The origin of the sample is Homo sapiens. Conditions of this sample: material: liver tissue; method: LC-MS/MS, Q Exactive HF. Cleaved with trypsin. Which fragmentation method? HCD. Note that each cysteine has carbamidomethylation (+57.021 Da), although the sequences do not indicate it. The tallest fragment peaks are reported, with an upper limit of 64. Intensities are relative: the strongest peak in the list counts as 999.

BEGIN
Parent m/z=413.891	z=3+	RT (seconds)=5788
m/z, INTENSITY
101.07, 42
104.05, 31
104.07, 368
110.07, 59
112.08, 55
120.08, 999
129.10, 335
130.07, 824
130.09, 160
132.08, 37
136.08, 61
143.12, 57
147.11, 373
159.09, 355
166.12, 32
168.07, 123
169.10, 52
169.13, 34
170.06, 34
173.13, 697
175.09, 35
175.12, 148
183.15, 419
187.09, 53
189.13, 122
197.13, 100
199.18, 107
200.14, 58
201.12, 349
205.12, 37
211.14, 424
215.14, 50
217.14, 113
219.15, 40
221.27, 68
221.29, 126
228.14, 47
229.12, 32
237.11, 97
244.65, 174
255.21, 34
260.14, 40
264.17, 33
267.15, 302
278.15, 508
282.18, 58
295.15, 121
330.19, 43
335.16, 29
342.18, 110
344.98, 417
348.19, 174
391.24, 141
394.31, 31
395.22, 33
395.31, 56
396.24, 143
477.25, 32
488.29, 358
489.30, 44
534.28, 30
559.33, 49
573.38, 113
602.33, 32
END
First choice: TVFFWAPIMK
P(correct): 99%
Chemical formula: C63H90N12O12S; Protein match: Mitochondrial pyruvate carrier 2 (MPC2, O95563); Protein positions: 40-49; Organism: Homo sapiens; Neutral mass: 1238.651 Da; Residues the ladder does not order: T1-V2, F4-W5
Ions assigned:
- 104.05: immonium M
- 120.08: immonium F
- 129.10: y1-18
- 130.09: y1-17
- 147.11: y1
- 159.09: immonium W
- 169.10: internal AP
- 173.13: a2
- 183.15: internal PI-28
- 201.12: b2
- 211.14: internal PI
- 244.65: y4^2
- 260.14: y2-18
- 267.15: internal FF-28
- 278.15: y2
- 282.18: internal API
- 295.15: internal FF
- 342.18: internal PIM
- 348.19: b3
- 391.24: y3
- 477.25: b4-18
- 488.29: y4
- 559.33: y5